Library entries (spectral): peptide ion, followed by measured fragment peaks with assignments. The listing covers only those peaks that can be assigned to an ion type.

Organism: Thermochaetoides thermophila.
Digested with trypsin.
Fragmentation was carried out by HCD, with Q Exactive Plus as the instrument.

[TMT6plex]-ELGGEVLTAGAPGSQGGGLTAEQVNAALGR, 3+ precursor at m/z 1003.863
155.081	9	int PG
173.092	7	int TA
175.119	7	y1+
197.128	7	int LT-H2O
214.119	3	int VN
215.138	3	int LT
224.102	4	int PGS-H2O
230.113	9	int TAG
230.170	4	tag ion
232.140	22	y2+
242.113	9	int PGS
328.197	2	y3-NH3+
342.175	3	int QVN
345.223	16	y3+
359.212	6	b1+
370.171	15	int PGSQ
416.260	18	y4+
427.192	5	int PGSQG
444.302	2	a2+
472.295	7	b2+
487.297	11	y5+
529.317	6	b3+
584.314	2	y6-NH3+
586.337	6	b4+
601.340	30	y6+
687.387	5	a5+
700.409	18	y7+
715.381	68	b5+
786.455	7	a6+
796.439	4	b6-H2O+
811.444	3	y8-NH3+
814.449	100	b6+
828.468	28	y8+
882.952	9	y19-H2O++
883.449	15	y19-NH3++
891.956	56	y19++
899.542	3	a7+
909.519	2	b7-H2O+
927.535	65	b7+
957.510	34	y9+
998.188	3	precursor-NH3+++
1010.571	13	b8-H2O+
1081.608	16	b9-H2O+
1099.618	24	b9+
1111.583	2	y11-H2O+
1129.594	61	y11+
1138.637	3	b10-H2O+
1156.638	63	b10+
1199.682	18	a11+
1209.661	4	b11-H2O+
1227.676	95	b11+
1242.677	11	y12+
1299.699	12	y13+
1356.720	16	y14+
1396.721	3	y15-NH3+
1413.742	36	y15+
1524.778	2	y16-NH3+
1541.797	5	y16+
1685.857	3	y18+
1782.910	4	y19+
1783.915	6	y19+ M+1
Confidence: near certain, 99%

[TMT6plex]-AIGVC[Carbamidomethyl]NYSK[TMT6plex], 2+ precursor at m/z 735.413
136.075	8	Y immonium
230.170	100	tag ion
273.211	16	a1+
301.206	49	b1+
376.274	59	y1+
414.291	22	b2+
463.306	27	y2+
471.311	16	b3+
542.385	6	a4+
570.380	13	b4+
626.370	14	y3+
726.405	13	precursor-H2O++
730.413	6	b5+
740.411	17	y4+
844.449	15	b6+
900.448	27	y5+
1007.514	7	b7+
1056.532	46	y7+
1094.544	11	b8+
1169.609	22	y8+
Confidence: near certain, 99%

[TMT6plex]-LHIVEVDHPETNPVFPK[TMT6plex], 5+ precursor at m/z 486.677
110.071	11	H immonium
120.080	48	F immonium
227.102	4	int PE
229.117	2	int VE
230.170	12	tag ion
237.167	30	y2++
240.660	7	b2++
297.201	12	b3++
310.139	4	int PET-H2O
310.702	3	y3++
328.150	3	int PET
343.253	4	b1+
346.736	8	b4++
376.275	43	y1+
411.256	9	b5++
442.192	9	int PETN
452.317	2	a2+
466.923	11	b10+++
473.327	100	y2+
480.312	42	b2+
481.201	2	int EVDH
500.606	7	b11+++
518.305	9	b7++
538.620	12	b12+++
586.833	19	b8++
593.396	12	b3+
602.384	3	y3-H2O+
620.395	33	y3+
692.463	3	b4+
699.882	12	b10++
741.400	27	b11-H2O++
750.405	16	b11++
798.421	14	b12-H2O++
807.427	27	b12++
807.927	29	b12++ M+1
821.508	3	b5+
920.575	3	b6+
1035.601	17	b7+
1144.663	1	a8+
1172.659	9	b8+
Confidence: near certain, 99%

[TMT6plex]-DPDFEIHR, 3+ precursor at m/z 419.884
102.055	4	E immonium
110.071	17	H immonium
112.087	2	R-NH3 immonium
120.080	67	F immonium
156.592	5	y2++
157.108	1	y1-H2O+
158.092	3	y1-NH3+
175.119	31	y1+
213.087	2	int PD
213.134	3	y3++
230.170	13	tag ion
249.122	4	int FE-CO
251.149	4	int IH
268.650	4	y4-H2O++
277.117	2	int FE
294.167	3	y2-H2O+
295.150	9	y2-NH3+
312.177	28	y2+
345.196	52	b1+
351.189	2	y5++
362.181	2	int EIH-H2O
380.192	2	int EIH
408.234	2	y3-NH3+
425.261	37	y3+
442.248	15	b2+
536.293	10	y4-H2O+
554.303	27	y4+
557.275	100	b3+
676.349	7	a4+
701.371	10	y5+
704.344	17	b4+
805.391	5	a5+
816.397	3	y6+
833.386	11	b5+
Confidence: near certain, 99%